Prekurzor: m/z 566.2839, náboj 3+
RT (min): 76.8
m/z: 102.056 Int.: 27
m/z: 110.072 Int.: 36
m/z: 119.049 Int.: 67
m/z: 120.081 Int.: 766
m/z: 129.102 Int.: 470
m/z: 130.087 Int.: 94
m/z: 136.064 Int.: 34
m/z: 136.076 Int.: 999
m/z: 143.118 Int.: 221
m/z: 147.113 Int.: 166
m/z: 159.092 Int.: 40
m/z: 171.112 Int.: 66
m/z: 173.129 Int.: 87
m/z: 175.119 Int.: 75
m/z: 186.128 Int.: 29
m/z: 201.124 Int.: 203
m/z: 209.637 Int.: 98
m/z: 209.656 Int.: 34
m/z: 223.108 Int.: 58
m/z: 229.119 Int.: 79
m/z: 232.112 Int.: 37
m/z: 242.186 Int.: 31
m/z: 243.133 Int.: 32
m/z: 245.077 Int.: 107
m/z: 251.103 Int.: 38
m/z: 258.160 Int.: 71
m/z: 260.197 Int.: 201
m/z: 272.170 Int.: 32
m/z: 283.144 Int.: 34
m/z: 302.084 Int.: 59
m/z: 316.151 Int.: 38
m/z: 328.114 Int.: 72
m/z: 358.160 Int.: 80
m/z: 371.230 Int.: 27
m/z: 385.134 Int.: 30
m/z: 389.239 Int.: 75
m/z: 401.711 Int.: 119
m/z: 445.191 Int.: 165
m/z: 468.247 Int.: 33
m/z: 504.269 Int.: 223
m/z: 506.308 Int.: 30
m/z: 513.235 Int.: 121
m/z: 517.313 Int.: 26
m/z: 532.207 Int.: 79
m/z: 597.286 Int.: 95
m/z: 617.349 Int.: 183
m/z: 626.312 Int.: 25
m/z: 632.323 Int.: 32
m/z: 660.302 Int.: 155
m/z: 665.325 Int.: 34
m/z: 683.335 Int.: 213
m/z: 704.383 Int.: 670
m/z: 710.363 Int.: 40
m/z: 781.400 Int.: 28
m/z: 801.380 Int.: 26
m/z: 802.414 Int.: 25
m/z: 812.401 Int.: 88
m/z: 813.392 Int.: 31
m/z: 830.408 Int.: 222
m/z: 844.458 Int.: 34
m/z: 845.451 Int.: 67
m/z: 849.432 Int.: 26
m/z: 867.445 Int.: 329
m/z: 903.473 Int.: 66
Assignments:
- 102.056: imm E
- 120.081: imm F
- 129.102: y1-H2O
- 130.087: y1-NH3
- 136.076: imm Y
- 143.118: a2
- 147.113: y1
- 171.112: b2
- 173.129: int(SL-CO)
- 201.124: int(SL)
- 223.108: int(YS-CO)
- 229.119: int(LD)
- 242.186: y2-H2O
- 243.133: int(EI)
- 245.077: int(DE)
- 251.103: int(YS)
- 260.197: y2
- 316.151: int(SLD)
- 328.114: int(PN(+0.98)D)
- 358.160: int(LDE)
- 371.230: y3-H2O
- 385.134: int(PN(+0.98)DG)
- 389.239: y3
- 445.191: int(SLDE)
- 504.269: y4
- 532.207: int(PN(+0.98)DGF)
- 617.349: y5
- 626.312: b6
- 665.325: b7-H2O
- 683.335: b7
- 704.383: y6
- 802.414: a8
- 812.401: b8-H2O
- 830.408: b8
- 849.432: y7-H2O
- 867.445: y7
Peptide matches:
1. GIKPN(+0.98)DGFYSLDEIK [0.95]
Elemental formula: C77H117N17O26; Calculated monoisotopic mass: 1695.8356 Da; Precursor error: -3.4 ppm; Intensity explained: 80%; Order taken from the database: G1-I2, K3-D6

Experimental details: Source organism: Arabidopsis thaliana. Conditions of this sample: strain: Columbia-0; genotype: wild type. Digestion was done with trypsin. The instrument was Q Exactive HF, and the fragmentation method was HCD.